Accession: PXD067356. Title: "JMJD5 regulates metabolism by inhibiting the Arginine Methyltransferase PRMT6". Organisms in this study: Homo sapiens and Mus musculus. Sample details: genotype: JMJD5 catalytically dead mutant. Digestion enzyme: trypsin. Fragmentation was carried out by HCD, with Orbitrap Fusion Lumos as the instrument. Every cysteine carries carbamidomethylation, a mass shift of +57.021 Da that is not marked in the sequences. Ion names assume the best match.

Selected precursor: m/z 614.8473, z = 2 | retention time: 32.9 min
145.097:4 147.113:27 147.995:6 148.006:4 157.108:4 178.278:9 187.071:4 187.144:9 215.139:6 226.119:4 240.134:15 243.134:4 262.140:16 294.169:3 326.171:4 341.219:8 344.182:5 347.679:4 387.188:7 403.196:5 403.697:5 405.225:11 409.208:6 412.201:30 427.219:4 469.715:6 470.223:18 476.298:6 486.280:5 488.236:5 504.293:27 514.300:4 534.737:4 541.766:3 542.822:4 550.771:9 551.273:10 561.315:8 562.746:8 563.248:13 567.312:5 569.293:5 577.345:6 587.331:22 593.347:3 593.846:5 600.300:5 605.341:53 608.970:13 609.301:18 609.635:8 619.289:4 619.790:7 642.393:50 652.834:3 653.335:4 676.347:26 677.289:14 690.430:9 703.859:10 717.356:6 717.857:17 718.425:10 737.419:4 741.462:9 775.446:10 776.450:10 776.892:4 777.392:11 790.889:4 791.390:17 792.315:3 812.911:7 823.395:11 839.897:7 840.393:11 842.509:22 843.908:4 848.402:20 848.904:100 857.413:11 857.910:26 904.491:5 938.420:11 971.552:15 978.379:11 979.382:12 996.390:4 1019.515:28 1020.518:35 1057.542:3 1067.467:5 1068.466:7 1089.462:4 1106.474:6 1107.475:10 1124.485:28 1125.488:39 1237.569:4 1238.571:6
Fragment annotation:
147.113 y1
642.393 y5
741.462 y6
842.509 y7
971.552 y8
486.280 y8²⁺
542.822 y9²⁺
387.188 b3
488.236 b4
240.134 b2-H2O
470.223 b4-H2O
569.293 b5-H2O
Putative peptide: [+43.0058]-TLETVPLERK
Conf.: probable
Modified residues: carbamylation on the N-terminus; Elemental formula: C53H93N15O18; Precursor error: -1.8 ppm; Explained intensity: 16%; Bond coverage: 6 of 9; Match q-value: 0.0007